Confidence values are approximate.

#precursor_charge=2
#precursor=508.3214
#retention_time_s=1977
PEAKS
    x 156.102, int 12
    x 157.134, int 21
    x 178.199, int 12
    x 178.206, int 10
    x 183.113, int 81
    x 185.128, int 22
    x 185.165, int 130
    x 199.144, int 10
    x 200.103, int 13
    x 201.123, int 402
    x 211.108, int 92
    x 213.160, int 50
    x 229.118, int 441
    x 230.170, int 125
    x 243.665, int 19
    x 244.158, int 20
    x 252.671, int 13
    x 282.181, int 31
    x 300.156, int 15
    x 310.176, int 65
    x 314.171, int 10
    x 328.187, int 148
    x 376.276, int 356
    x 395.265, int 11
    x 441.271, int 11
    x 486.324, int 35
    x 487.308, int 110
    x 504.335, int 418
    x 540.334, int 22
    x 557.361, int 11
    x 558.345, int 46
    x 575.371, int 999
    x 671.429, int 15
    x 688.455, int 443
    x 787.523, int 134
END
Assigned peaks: 376.276 y1 +K[TMT6plex]; 504.335 y2 +Q; 575.371 y3 +A; 688.455 y4 +I; 787.523 y5 +V; 229.118 b2 +EV; 328.187 b3 +V; 441.271 b4 +I; 486.324 y2-H2O; 487.308 y2-NH3; 557.361 y3-H2O; 558.345 y3-NH3; 671.429 y4-NH3; 211.108 b2-H2O; 310.176 b3-H2O; 201.123 a2; 157.134 int IA-CO; 185.128 int IA; 185.165 int VI-CO; 199.144 int VV; 200.103 int AQ; 213.160 int VI; 230.170 tag ion
Shortlist:
#1 EVVIAQK[TMT6plex], very high
Elemental formula: C43[13C]4H83N10[15N]O13
Calculated mass: 1014.6276 Da
Mass error: +0.6 ppm
Intensity explained: 94%
Bond coverage: 5 of 6
Species: Mus musculus
Order taken from the database: E1-V2

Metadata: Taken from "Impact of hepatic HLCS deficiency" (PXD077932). Species: Mus musculus. Liver lysed in 8 M urea/TEAB, digested with LysC and trypsin, TMT 10-plex labelled, basic pH reverse-phase fractionation into 24 fractions, each run 2 h on Easy nLC 1200 with Orbitrap Fusion Lumos, HCD MS2. Sample conditions: run type: fraction series; material: liver; genotype: Hlcs floxed; time: 24 h fasted; tmt mix: eGFP-injected control and iCre-injected Hlcs liver knockout; fraction: 24. The protein sample was treated with trypsin for digestion. Mass spectrometer: Orbitrap Fusion Lumos. Fragmentation method: HCD.